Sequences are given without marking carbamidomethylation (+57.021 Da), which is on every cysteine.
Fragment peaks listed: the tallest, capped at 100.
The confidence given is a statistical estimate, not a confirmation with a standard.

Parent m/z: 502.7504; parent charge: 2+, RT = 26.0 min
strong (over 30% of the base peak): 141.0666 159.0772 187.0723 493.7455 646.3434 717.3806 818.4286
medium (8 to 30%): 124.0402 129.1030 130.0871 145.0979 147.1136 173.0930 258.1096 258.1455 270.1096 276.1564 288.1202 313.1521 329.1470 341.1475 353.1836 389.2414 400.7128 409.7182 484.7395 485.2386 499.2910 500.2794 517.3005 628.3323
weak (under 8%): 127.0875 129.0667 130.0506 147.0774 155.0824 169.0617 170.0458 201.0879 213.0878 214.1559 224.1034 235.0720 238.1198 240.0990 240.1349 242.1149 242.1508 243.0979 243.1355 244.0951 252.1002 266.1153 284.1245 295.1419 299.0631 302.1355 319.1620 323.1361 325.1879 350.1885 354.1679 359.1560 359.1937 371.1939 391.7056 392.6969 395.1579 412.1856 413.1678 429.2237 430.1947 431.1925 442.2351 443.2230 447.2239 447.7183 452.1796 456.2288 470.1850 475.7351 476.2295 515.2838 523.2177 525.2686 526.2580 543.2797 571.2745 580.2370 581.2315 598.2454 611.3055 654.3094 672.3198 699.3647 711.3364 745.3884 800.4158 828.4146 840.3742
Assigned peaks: 147.1136 -> y1 +K | 276.1564 -> y2 +E | 389.2414 -> y3 +L | 517.3005 -> y4 +Q | 646.3434 -> y5 +E | 717.3806 -> y6 +A | 359.1937 -> y6++ | 818.4286 -> y7 +T | 409.7182 -> y7++ | 187.0723 -> b2 +GE | 288.1202 -> b3 +T | 359.1560 -> b4 +A | 129.1030 -> y1-H2O | 130.0871 -> y1-NH3 | 258.1455 -> y2-H2O | 499.2910 -> y4-H2O | 628.3323 -> y5-H2O | 699.3647 -> y6-H2O | 350.1885 -> y6-H2O++ | 800.4158 -> y7-H2O | 400.7128 -> y7-H2O++ | 169.0617 -> b2-H2O | 270.1096 -> b3-H2O | 341.1475 -> b4-H2O | 470.1850 -> b5-H2O | 598.2454 -> b6-H2O | 711.3364 -> b7-H2O | 840.3742 -> b8-H2O | 159.0772 -> a2 | 493.7455 -> prec-H2O++ | 145.0979 -> internal-TA-CO | 155.0824 -> internal-TA-H2O | 173.0930 -> internal-TA | 201.0879 -> internal-AE | 214.1559 -> internal-QL-CO | 240.0990 -> internal-EQ-H2O | 242.1508 -> internal-QL | 243.1355 -> internal-LE | 258.1096 -> internal-EQ | 284.1245 -> internal-ETA-H2O | 302.1355 -> internal-ETA | 329.1470 -> internal-AEQ | 353.1836 -> internal-EQL-H2O | 371.1939 -> internal-EQL | 430.1947 -> internal-TAEQ | 442.2351 -> internal-AEQL
Suggested sequence: GETAEQLEK
How sure: very strong
Also possible: -
Modified residues: none; Elemental formula: C41H69N11O18; Theoretical neutral mass: 1003.4822 Da; Intensity explained: 76%

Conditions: Derived from Homo sapiens. The fragments were produced by HCD.